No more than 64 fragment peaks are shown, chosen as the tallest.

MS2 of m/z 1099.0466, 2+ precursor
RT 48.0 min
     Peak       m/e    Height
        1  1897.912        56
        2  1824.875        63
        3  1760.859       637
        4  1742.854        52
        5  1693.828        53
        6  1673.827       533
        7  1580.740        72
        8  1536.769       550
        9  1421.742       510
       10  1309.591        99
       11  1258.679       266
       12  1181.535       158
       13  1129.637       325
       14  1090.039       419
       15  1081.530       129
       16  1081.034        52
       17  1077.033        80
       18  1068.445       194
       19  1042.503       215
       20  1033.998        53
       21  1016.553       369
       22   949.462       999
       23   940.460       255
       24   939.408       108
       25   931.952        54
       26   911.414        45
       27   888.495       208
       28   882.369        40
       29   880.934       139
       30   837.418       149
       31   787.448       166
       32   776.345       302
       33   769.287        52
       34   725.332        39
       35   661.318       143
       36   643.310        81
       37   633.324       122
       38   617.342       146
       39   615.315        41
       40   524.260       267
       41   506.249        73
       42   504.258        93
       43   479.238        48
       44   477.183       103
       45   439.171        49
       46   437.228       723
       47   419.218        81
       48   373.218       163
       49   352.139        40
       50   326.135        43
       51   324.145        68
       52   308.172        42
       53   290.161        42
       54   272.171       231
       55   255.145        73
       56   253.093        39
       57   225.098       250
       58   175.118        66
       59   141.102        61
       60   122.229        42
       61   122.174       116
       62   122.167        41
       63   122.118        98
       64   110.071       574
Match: LWHSHDYEIQTGLLMTPR - 0.99
Modifications: none | Chemical formula: C99H149N27O28S | Calculated mass: 2196.0786 Da | Explained intensity: 91% | Cleavages seen: 16 of 17 | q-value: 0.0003 | Order taken from the database: G12-L13
Matched peaks: 110.07 (imm H), 175.12 (y1), 225.10 (HS internal), 253.09 (HD internal), 255.15 (y2-17), 272.17 (y2), 324.15 (WH internal), 373.22 (y3), 419.22 (b3-18), 437.23 (b3), 477.18 (HSHD internal), 504.26 (y4), 506.25 (b4-18), 524.26 (b4), 617.34 (y5), 633.32 (a5), 643.31 (b5-18), 661.32 (b5), 725.33 (b12-18^2), 776.35 (b6), 787.45 (y7), 837.42 (y14^2), 880.93 (y15^2), 888.50 (y8), 911.41 (a7), 939.41 (b7), 940.46 (y16-18^2), 949.46 (y16^2), 1016.55 (y9), 1034.00 (y17-17^2), 1042.50 (y17^2), 1068.45 (b8), 1090.04 (parent-18^2), 1129.64 (y10), 1181.54 (b9), 1258.68 (y11), 1309.59 (b10), 1421.74 (y12), 1536.77 (y13), 1580.74 (b13), 1673.83 (y14), 1693.83 (b14), 1742.85 (y15-18), 1760.86 (y15), 1824.88 (b15), 1897.91 (y16)

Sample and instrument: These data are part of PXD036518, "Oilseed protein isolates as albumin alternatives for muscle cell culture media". Conditions of this sample: organism: Brassica napus; material: rapeseed protein isolate; extract: alkaline extraction, acid precipitation, soluble at pH 7.2, ultrafiltration 3 kDa. Proteins were digested with trypsin. Spectra from Orbitrap Exploris 480, fragmentation method HCD.